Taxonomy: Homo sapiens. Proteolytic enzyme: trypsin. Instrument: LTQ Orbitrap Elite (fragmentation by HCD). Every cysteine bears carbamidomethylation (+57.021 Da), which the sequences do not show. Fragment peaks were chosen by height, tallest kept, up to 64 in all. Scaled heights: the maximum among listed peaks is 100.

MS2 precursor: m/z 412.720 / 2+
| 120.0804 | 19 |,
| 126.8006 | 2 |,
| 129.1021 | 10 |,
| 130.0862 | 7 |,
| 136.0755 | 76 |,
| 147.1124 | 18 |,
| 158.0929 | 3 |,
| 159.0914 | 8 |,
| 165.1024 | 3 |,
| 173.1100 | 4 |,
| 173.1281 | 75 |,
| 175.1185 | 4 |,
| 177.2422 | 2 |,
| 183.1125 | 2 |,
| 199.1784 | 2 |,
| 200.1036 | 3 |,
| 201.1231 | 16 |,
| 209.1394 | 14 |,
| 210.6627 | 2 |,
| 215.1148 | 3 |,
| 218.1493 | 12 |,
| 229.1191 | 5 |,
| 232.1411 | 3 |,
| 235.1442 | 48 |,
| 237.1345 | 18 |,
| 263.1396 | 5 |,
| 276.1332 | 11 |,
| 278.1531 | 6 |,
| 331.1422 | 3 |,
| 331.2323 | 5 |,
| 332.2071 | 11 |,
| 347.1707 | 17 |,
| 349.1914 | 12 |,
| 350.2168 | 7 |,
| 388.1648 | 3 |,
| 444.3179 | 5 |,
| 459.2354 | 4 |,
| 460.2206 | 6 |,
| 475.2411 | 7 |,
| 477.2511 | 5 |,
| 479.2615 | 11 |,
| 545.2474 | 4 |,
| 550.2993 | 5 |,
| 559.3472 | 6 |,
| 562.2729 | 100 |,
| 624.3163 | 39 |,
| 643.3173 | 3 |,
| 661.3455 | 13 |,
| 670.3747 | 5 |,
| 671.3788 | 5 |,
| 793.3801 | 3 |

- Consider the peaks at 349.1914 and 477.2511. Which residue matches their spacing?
  Difference 128.0597, in line with glutamine (Q) (residue mass 128.0586).

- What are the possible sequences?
  * SLFQAMK - 99%

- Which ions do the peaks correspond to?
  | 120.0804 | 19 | imm. F,
| 126.8006 | 2 | ?,
| 129.1021 | 10 | y1-18,
| 130.0862 | 7 | y1-17,
| 136.0755 | 76 | ?,
| 147.1124 | 18 | y1,
| 158.0929 | 3 | ?,
| 159.0914 | 8 | ?,
| 165.1024 | 3 | ?,
| 173.1100 | 4 | ?,
| 173.1281 | 75 | a2,
| 175.1185 | 4 | ?,
| 177.2422 | 2 | ?,
| 183.1125 | 2 | b2-18,
| 199.1784 | 2 | ?,
| 200.1036 | 3 | ?,
| 201.1231 | 16 | b2,
| 209.1394 | 14 | ?,
| 210.6627 | 2 | ?,
| 215.1148 | 3 | ?,
| 218.1493 | 12 | ?,
| 229.1191 | 5 | ?,
| 232.1411 | 3 | ?,
| 235.1442 | 48 | ?,
| 237.1345 | 18 | ?,
| 263.1396 | 5 | ?,
| 276.1332 | 11 | ?,
| 278.1531 | 6 | y2,
| 331.1422 | 3 | QAM internal,
| 331.2323 | 5 | ?,
| 332.2071 | 11 | ?,
| 347.1707 | 17 | FQA internal,
| 349.1914 | 12 | y3,
| 350.2168 | 7 | ?,
| 388.1648 | 3 | ?,
| 444.3179 | 5 | ?,
| 459.2354 | 4 | y4-18,
| 460.2206 | 6 | y4-17,
| 475.2411 | 7 | ?,
| 477.2511 | 5 | y4,
| 479.2615 | 11 | ?,
| 545.2474 | 4 | ?,
| 550.2993 | 5 | ?,
| 559.3472 | 6 | ?,
| 562.2729 | 100 | ?,
| 624.3163 | 39 | y5,
| 643.3173 | 3 | ?,
| 661.3455 | 13 | ?,
| 670.3747 | 5 | ?,
| 671.3788 | 5 | ?,
| 793.3801 | 3 | ?

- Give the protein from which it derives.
  Plectin (PLEC, Q15149), residues 3918 to 3924.

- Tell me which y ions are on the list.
  y1, y2, y3, y4 and y5.